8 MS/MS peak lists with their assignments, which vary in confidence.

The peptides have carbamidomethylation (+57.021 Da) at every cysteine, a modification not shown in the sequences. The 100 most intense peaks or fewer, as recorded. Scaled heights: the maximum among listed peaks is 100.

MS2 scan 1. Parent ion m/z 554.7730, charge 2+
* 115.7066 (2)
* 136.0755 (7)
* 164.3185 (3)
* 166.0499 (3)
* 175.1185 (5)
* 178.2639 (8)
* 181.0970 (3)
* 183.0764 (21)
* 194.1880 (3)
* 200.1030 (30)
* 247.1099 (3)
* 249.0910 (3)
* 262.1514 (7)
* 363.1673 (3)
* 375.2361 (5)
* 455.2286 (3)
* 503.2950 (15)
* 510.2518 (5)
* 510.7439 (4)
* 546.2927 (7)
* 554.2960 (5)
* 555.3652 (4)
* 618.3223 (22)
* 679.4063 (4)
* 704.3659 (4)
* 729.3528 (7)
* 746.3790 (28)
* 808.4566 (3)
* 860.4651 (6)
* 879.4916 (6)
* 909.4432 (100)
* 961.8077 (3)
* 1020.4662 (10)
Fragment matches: 175.12 is y1 | 262.15 is y2 | 375.24 is y3 | 503.30 is y4 | 618.32 is y5 | 746.38 is y6 | 909.44 is y7 | 455.23 is y7++ | 200.10 is b2 | 363.17 is b3 | 729.35 is y6-NH3 | 510.25 is y8-H2O++ | 510.74 is y8-NH3++ | 183.08 is b2-NH3 | 136.08 is imm. Y
Potential peptides:
  AQYQDQLSR	99%
Modifications: none
Formula: C46H73N15O17
From protein: ATPase family AAA domain-containing protein 3A homolog (bor, Q9VEX6)
Position in protein: 136-144
Observed mass: 1107.531 Da
Order not fixed by the main ion series: A1-Q2

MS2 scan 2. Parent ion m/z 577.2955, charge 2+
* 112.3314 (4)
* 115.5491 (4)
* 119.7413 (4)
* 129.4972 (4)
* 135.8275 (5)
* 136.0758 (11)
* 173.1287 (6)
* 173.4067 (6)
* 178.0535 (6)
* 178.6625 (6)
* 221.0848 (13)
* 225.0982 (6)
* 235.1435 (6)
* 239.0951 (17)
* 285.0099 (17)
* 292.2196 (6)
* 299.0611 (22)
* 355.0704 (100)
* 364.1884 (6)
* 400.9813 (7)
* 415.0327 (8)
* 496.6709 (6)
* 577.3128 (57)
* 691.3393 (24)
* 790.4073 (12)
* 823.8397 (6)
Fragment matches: 691.34 is y7 | 790.41 is y8 | 364.19 is b3 | 173.13 is a2 | 136.08 is imm. Y
Potential peptides:
  SLYVGSGQSQK	60%
Observed mass: 1152.576 Da

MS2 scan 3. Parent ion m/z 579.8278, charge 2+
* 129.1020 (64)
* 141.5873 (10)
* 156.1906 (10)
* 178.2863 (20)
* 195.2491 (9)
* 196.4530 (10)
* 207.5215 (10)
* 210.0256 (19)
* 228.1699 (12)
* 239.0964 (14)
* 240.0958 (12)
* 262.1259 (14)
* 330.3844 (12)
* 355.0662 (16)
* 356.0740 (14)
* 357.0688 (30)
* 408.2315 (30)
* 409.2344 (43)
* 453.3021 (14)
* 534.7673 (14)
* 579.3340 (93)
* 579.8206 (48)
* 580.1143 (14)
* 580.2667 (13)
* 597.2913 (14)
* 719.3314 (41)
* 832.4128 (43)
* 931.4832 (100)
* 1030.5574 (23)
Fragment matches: 719.33 is y6 | 832.41 is y7 | 931.48 is y8 | 1030.56 is y9 | 228.17 is b2
Potential peptides:
  KVVITEDAQR	90%
Modifications: none
Formula: C49H87N15O17
From protein: LD21953p (Rab35, Q9W5X0)
Position in protein: 128-137
Observed mass: 1157.641 Da
Order not fixed by the main ion series: T5-R10

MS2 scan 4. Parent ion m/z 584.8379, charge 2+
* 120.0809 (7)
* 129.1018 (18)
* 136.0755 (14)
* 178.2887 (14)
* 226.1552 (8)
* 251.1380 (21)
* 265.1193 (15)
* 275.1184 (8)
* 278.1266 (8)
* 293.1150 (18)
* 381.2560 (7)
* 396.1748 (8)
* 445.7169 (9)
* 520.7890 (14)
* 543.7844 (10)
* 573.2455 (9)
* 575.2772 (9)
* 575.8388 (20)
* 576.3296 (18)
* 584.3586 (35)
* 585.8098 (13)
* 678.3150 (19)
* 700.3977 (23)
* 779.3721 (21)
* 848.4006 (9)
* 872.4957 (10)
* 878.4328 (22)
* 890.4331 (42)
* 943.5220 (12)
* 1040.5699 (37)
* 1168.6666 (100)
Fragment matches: 700.40 is y7 | 943.52 is y10 | 1040.57 is y11 | 520.79 is y11++ | 226.16 is b2 | 129.10 is y1-H2O | 575.84 is p-H2O++ | 576.33 is p-NH3++ | 1168.67 is p
Potential peptides:
  KPATAPALTNGK	90%
Modifications: none
Formula: C51H89N15O16
From protein: Nopp140, isoform E (Nopp140, M9PFZ1)
Position in protein: 84-95
Observed mass: 1167.661 Da
Order not fixed by the main ion series: A3-A5, P6-K12

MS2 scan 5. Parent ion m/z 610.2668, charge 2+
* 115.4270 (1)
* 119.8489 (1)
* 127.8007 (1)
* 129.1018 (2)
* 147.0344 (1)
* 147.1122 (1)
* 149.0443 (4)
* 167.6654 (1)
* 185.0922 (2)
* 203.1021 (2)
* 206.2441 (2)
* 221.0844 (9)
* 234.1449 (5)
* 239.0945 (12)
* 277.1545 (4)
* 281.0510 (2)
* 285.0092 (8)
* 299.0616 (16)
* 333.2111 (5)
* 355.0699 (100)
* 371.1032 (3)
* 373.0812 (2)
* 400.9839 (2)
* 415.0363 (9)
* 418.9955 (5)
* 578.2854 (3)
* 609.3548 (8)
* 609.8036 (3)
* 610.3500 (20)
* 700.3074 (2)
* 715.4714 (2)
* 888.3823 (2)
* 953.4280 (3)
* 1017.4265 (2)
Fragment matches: 700.31 is y5 | 888.38 is y7 | 1017.43 is y8 | 203.10 is b2 | 953.43 is y8-CH4SO | 185.09 is b2-H2O
Potential peptides:
  TTESTYQM[Oxidation]SR	90%
Modifications: oxidation on M8
Formula: C48H78N14O21S
From protein: Protein ROP (Rop, Q07327)
Position in protein: 476-485
Observed mass: 1218.519 Da
Order not fixed by the main ion series: S4-T5, Y6-R10

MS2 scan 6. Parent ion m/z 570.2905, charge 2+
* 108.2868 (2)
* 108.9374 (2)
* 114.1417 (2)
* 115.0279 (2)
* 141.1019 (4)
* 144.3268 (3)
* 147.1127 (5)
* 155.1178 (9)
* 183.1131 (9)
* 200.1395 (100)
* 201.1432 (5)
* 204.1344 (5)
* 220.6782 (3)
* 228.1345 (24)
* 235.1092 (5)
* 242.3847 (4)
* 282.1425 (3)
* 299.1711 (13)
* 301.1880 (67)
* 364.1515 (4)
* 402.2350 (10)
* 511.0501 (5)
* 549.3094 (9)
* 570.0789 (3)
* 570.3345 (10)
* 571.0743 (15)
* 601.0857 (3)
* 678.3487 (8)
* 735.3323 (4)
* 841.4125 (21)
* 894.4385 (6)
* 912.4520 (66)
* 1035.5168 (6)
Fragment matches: 147.11 is y1 | 204.13 is y2 | 301.19 is y3 | 402.24 is y4 | 549.31 is y5 | 678.35 is y6 | 841.41 is y7 | 912.45 is y8 | 228.13 is b2 | 299.17 is b3 | 894.44 is y8-H2O | 282.14 is b3-NH3 | 200.14 is a2 | 235.11 is int. AY | 364.15 is int. AYE | 201.14 is a2 isotope
Potential peptides:
  NIAYEFTPGK	99%
Modifications: none
Formula: C53H78N12O16
From protein: H(+)-transporting two-sector ATPase (Vha68-3, Q9VK47)
Position in protein: 252-261
Observed mass: 1138.566 Da
Order not fixed by the main ion series: N1-I2

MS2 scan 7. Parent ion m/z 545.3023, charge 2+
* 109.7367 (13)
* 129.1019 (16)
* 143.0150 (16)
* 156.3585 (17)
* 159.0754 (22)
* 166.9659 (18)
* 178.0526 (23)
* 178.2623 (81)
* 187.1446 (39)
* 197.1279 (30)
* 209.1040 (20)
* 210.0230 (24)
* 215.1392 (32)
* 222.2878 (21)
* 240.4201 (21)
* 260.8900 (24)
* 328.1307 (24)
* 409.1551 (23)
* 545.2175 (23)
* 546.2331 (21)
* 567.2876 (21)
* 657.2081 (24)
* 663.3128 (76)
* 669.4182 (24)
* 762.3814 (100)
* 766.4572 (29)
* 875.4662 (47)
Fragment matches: 663.31 is y7 | 762.38 is y8 | 875.47 is y9 | 215.14 is b2 | 129.10 is y1-H2O | 197.13 is b2-H2O | 187.14 is a2
Potential peptides:
  ITIVGDGMVGK	90%
Modifications: none
Formula: C47H84N12O15S
From protein: Ras-like GTP-binding protein RhoL (RhoL, Q24192)
Position in protein: 14-24
Observed mass: 1088.590 Da
Order not fixed by the main ion series: I1-T2, G5-K11

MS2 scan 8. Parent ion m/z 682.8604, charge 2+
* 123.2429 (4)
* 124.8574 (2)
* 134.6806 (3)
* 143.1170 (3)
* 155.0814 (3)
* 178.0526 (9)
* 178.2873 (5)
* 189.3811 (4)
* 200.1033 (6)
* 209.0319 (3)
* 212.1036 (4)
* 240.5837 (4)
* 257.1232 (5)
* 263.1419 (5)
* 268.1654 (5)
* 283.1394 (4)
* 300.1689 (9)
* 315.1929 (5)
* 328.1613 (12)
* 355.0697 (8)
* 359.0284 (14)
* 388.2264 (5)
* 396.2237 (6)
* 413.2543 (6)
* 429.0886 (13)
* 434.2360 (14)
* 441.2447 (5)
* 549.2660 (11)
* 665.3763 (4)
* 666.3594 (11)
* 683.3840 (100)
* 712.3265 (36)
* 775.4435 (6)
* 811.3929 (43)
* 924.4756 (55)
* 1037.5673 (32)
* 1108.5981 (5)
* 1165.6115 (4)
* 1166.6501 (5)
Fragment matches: 434.24 is y4 | 549.27 is y5 | 712.33 is y6 | 811.39 is y7 | 924.48 is y8 | 1037.57 is y9 | 1108.60 is y10 | 1165.61 is y11 | 200.10 is b3 | 257.12 is b4 | 328.16 is b5 | 441.24 is b6 | 300.17 is a5
Potential peptides:
  GAAGALLVYDATSR	99%
Modifications: none
Formula: C59H97N17O20
Observed mass: 1363.706 Da
Order not fixed by the main ion series: G1-A3, A11-R14

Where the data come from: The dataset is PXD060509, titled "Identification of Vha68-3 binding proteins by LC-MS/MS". Species sampled: Drosophila melanogaster. HA-tag immunoprecipitation from transfected S2 cells; SDS-PAGE, in-gel trypsin digestion, StageTip desalting; Easy-nLC 1200 C18 nanoLC, Orbitrap Fusion Lumos DDA with HCD; label-free quantification. Sample details: strain: S2 cell line; material: cells; extract: anti-HA immunoprecipitate, in-gel digest. The sample was digested using trypsin. The instrument was Orbitrap Fusion Lumos. Peaks come from MaxQuant's processed lists, in which most multiply charged fragments are given as 1+.